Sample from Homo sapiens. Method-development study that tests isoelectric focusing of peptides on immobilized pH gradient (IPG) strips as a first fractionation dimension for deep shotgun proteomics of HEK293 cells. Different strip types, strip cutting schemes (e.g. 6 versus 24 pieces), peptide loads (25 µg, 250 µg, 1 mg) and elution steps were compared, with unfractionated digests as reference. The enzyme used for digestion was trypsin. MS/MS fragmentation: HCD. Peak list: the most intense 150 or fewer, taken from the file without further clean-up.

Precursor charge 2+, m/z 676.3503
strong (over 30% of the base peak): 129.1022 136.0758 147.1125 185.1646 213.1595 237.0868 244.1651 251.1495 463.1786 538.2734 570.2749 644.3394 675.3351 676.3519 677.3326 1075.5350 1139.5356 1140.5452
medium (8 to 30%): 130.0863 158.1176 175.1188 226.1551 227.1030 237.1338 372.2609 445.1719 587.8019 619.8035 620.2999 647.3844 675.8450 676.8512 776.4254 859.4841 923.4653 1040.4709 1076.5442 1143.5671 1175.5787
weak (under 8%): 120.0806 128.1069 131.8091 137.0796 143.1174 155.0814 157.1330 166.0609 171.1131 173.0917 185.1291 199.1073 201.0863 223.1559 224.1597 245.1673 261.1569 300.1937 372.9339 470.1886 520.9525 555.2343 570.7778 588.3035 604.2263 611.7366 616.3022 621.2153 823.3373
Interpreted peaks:
- imm. F, 120.0806
- y1-H2O, 129.1022
- y1-NH3, 130.0863
- y1, 147.1125
- a2, 185.1646
- b2, 213.1595
- y2-H2O, 226.1551
- y2, 244.1651
- y2 isotope, 245.1673
- b3, 300.1937
- y3, 372.2609
- y9-CH4SO++, 538.2734
- y9++, 570.2749
- y9++ isotope, 570.7778
- y10++, 619.8035
- y10++ isotope, 620.2999
- y5, 647.3844
- parent++, 676.3519
- parent++ isotope, 676.8512
- y6, 776.4254
- y7, 923.4653
- y9-CH4SO, 1075.5350
- y9-CH4SO isotope, 1076.5442
- y9, 1139.5356
- y9 isotope, 1140.5452
First choice: IVSEM[Oxidation]EQFKPK
Certainty: 99%
Mods: oxidation on M5
Calculated monoisotopic mass: 1350.6853 Da
Neutral mass: 1350.686 Da
Order not fixed by the main ion series: Q7-F8